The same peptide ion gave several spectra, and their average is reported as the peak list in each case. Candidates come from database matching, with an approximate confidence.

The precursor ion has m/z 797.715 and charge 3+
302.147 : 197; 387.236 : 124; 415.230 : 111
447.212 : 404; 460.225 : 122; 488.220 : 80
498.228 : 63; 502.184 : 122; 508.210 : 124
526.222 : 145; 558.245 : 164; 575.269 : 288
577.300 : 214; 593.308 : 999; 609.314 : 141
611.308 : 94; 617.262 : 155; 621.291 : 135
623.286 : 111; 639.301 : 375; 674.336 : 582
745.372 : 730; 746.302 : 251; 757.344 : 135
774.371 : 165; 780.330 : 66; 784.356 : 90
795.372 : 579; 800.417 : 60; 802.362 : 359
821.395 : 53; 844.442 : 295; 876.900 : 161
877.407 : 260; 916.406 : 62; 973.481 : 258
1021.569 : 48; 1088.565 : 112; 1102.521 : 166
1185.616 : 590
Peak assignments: internal-PFG at 302.147, y4 at 447.212, internal-PFGW at 488.220, a5 at 498.228, internal-GWEE at 502.184, b5-H2O at 508.210, b5 at 526.222, y5-NH3 at 558.245, y5 at 575.269, a6 at 611.308, internal-PFGWE at 617.262, b6-H2O at 621.291, b6 at 639.301, y6 at 674.336, y7 at 745.372, internal-PFGWEE at 746.302, a7 at 774.371, b7-H2O at 784.356, y14²⁺ at 795.372, b7 at 802.362, y8 at 844.442, y15²⁺ at 876.900, y15²⁺+i at 877.407, y9 at 973.481, y10 at 1102.521
Rank 1: AGYSFLYPFGWEEVAVQGQDK
Est. probability: 99%
Residues the ladder does not order: A1-F5, P8-W11, G18-K21

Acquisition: The material is from Zea mays. The technique used to fragment the peptides was CID.